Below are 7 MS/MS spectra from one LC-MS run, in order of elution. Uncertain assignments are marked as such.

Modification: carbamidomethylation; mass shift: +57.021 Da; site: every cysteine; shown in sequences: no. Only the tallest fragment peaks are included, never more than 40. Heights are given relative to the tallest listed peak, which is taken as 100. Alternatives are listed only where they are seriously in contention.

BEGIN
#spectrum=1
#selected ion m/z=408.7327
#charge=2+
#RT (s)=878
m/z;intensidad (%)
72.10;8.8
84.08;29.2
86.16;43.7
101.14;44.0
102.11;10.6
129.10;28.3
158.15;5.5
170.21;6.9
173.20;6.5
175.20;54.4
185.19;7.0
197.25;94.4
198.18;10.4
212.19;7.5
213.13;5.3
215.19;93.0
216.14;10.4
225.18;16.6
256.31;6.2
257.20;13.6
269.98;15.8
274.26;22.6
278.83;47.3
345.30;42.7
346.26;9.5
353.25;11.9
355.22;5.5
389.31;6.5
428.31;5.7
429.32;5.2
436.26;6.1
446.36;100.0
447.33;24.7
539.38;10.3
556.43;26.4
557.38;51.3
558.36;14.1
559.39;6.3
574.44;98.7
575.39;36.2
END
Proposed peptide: no peptide assigned

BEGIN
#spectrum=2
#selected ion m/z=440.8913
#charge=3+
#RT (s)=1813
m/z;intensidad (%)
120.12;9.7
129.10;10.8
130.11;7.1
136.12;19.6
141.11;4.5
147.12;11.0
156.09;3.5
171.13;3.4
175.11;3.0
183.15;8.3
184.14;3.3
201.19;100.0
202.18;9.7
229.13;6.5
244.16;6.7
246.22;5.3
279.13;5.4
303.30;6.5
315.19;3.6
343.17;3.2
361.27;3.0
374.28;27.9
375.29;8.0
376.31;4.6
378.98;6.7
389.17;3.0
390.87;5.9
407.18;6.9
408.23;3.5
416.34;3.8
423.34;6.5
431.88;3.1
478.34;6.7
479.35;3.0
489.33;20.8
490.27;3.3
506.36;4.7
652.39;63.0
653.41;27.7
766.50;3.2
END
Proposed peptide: unidentified

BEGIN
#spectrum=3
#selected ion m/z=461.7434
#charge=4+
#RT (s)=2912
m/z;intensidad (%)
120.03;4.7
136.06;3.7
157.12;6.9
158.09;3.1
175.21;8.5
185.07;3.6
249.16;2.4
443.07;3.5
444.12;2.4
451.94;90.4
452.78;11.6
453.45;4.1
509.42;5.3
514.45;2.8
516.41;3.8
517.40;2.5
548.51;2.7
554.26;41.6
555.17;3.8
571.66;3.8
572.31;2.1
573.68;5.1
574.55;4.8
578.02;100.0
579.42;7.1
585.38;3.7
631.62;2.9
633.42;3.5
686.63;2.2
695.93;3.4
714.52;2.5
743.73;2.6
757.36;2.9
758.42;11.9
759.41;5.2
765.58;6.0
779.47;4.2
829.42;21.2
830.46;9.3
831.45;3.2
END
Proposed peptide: LALREDEDLRESLER
Confidence in the match: 0.99
Mods: none
Elemental formula: C76H130N24O29
Calculated mass: 1842.9436 Da
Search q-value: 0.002
Source protein: Uncharacterized protein (TGME49_234270, S8GEH3)
Residues: 1010-1024
Ion assignments:
mz,ion
175.21,y1
185.07,b2
451.94,y7(2+)
509.42,y8(2+)
554.26,y13(3+)
578.02,y14(3+)
631.62,y10(2+)
633.42,y5
695.93,y11(2+)
714.52,b12(2+)

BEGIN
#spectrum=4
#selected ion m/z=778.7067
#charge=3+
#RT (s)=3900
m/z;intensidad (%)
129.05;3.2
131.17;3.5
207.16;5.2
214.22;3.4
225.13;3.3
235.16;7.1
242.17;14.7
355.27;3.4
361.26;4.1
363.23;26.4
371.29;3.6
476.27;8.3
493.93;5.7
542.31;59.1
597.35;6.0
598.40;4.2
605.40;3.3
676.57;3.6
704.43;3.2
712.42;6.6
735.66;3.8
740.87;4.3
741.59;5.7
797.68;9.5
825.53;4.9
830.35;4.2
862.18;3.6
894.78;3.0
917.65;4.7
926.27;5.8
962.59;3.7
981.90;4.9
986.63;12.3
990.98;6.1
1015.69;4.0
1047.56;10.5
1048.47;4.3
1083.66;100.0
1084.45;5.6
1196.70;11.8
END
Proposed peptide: IQLEQEIENM[+15.9949]GAHLNAYTSR picked at isotope +1
Confidence in the match: 0.55
Not ruled out: EDTPLQLECANKHWQTHAR (0.05)
Ion assignments (first sequence):
mz,ion
214.22,a2
225.13,b2-NH3
242.17,b2
355.27,b3
363.23,y3
597.35,y5
741.59,b6

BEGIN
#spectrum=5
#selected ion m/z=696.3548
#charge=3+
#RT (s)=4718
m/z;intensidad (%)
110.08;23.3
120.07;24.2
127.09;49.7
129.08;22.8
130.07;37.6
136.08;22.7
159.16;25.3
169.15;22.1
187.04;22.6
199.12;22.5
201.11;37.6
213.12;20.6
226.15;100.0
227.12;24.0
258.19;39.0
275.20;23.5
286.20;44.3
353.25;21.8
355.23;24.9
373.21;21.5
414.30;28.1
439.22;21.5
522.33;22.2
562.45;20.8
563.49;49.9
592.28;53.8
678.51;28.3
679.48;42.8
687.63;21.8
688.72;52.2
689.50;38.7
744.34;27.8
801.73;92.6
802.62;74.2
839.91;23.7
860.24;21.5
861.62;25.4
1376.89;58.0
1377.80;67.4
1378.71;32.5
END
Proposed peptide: none found

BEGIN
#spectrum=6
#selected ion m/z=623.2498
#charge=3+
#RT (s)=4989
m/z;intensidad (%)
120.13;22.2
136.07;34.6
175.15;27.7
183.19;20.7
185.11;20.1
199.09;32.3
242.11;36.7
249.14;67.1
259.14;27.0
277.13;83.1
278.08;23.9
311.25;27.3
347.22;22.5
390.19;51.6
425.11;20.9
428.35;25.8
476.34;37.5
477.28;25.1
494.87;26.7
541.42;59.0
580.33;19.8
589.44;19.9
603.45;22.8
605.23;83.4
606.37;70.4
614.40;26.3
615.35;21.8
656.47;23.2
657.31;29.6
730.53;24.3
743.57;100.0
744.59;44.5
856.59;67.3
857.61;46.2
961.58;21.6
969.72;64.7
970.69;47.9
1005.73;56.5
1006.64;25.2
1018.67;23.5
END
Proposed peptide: no reliable match

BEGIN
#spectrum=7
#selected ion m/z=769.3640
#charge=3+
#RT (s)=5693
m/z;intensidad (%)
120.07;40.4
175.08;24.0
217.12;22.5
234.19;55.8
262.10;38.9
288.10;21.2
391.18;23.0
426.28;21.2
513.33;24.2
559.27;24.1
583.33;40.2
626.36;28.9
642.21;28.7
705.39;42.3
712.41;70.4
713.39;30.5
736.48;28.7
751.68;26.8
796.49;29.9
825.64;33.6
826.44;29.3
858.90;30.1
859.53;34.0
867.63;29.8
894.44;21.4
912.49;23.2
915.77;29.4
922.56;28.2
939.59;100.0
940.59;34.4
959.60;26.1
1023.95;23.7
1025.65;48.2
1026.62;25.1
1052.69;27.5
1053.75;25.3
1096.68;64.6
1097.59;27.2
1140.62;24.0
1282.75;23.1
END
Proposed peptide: unassigned

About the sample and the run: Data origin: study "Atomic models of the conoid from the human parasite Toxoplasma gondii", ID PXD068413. Sample from Toxoplasma gondii. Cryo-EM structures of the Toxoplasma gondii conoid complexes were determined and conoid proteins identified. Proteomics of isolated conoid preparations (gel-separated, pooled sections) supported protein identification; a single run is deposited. Isolated conoid preparation run on 12% Bis-Tris SDS-PAGE, lanes cut into three sections and pooled, in-gel trypsin digestion; 2 h gradient on C18 CSH nanocolumn, Orbitrap Eclipse OT-IT-HCD. Protease for the digest: trypsin. Acquisition was done on Orbitrap Eclipse. Fragment tolerance: 0.5 m/z.